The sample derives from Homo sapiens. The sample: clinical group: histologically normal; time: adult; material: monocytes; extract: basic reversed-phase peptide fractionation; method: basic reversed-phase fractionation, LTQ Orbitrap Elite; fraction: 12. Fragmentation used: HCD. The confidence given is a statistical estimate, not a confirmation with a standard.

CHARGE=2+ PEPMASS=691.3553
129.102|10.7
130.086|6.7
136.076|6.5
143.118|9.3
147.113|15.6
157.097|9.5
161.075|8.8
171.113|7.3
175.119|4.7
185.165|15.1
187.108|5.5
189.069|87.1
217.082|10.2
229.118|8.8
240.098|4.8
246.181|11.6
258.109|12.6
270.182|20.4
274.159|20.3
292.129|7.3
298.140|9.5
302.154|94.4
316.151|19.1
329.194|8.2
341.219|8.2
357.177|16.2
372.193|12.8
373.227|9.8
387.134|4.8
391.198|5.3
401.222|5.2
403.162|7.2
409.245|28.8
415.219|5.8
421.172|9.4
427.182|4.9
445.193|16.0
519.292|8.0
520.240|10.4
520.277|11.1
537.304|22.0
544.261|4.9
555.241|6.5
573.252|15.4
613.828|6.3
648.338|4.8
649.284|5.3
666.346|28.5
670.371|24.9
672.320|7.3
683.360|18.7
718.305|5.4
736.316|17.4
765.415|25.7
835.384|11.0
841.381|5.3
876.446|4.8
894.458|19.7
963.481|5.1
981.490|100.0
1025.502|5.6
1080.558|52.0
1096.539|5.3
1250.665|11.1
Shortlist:
1) MGIVSEVEQYVK	confident
Modifications: none
Precursor error: +0.1 ppm
Explained intensity: 79%
Cleavages seen: 11 of 11
Protein: Cytoplasmic dynein 1 heavy chain 1 (DYNC1H1, Q14204)
Species: Homo sapiens
Order taken from the database: none
Ion assignments: 981.490 = y8, 302.154 = b3, 189.069 = b2, 1080.558 = y9, 409.245 = y3, 666.346 = y5, 765.415 = y6, 537.304 = y4, 270.182 = int(GIV), 274.159 = a3, 894.458 = y7, 316.151 = int(VSE), 357.177 = int(VEQ), 445.193 = int(SEVE), 147.113 = y1, 258.109 = int(EQ), 246.181 = y2, 1250.665 = y11, 520.277 = y4-17, 129.102 = y1-18, 520.240 = int(VEQY), 217.082 = int(SE), 373.227 = a4, 298.140 = int(VSE-18), 421.172 = int(EQY), 143.118 = int(GI-28), 161.075 = a2, 229.118 = int(EV), 519.292 = y4-18, 171.113 = int(GI), 292.129 = int(QY), 403.162 = int(EQY-18), 130.086 = y1-17, 136.076 = imm(Y), 415.219 = int(VSEV), 187.108 = int(VS), 391.198 = int(QYV), 401.222 = b4, 963.481 = y8-18, 876.446 = y7-18, 240.098 = int(EQ-18), 648.338 = y5-18